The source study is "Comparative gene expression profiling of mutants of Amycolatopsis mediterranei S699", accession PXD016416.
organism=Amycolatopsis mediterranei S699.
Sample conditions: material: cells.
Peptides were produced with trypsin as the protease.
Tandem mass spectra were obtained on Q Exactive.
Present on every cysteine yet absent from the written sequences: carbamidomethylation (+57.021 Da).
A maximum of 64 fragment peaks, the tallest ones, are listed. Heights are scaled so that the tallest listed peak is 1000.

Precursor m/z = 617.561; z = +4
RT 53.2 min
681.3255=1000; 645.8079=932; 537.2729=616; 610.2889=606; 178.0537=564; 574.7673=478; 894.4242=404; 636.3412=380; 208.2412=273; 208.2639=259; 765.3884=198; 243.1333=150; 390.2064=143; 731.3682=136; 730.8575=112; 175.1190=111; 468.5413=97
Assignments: 175.1190 y1 +R, 390.2064 y3 +SQ, 537.2729 y4 +F, 636.3412 y5 +V, 765.3884 y6 +E, 894.4242 y7 +E, 574.7673 b10²⁺, 610.2889 b11²⁺ +A, 645.8079 b12²⁺ +A, 681.3255 b13²⁺ +A, 730.8575 b14²⁺ +V, 243.1333 internal LE
Proposed peptide: DRVLPHEDADAAAVLEEVFSQR
Certainty: 99%
Also possible: n/a
Chemical formula: C106H167N31O37
Matched intensity: 79%
Source protein: Flavoprotein disulfide reductase (RAM_04690, A0A9R0NRT4)
Location: 210-231
Protein's organism: Amycolatopsis mediterranei
Observed mass: 2466.215 Da
Order not fixed by the main ion series: D1-D10, S20-Q21